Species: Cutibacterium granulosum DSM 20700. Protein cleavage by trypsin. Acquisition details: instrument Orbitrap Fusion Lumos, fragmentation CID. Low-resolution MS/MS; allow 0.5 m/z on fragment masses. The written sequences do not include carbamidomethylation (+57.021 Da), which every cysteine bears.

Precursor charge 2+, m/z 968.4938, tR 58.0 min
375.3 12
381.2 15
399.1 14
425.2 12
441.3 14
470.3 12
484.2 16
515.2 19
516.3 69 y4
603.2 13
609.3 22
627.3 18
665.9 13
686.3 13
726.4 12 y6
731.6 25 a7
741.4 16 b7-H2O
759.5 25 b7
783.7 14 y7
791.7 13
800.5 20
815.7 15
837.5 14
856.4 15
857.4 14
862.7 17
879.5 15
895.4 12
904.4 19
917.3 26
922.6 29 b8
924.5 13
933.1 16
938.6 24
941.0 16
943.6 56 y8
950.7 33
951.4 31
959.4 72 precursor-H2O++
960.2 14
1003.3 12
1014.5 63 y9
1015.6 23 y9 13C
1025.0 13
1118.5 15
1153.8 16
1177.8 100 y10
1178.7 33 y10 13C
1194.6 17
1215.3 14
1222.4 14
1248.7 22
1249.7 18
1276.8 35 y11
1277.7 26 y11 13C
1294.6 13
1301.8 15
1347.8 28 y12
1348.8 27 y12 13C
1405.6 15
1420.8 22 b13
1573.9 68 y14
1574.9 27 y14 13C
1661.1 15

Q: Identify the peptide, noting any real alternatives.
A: {"KFSPEAVYACGPIPMLR": "99%"}

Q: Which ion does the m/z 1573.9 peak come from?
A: The peak at m/z 1573.9 is the ion y14, which here means the last 14 residues (PEAVYACGPIPMLR), charge 1+.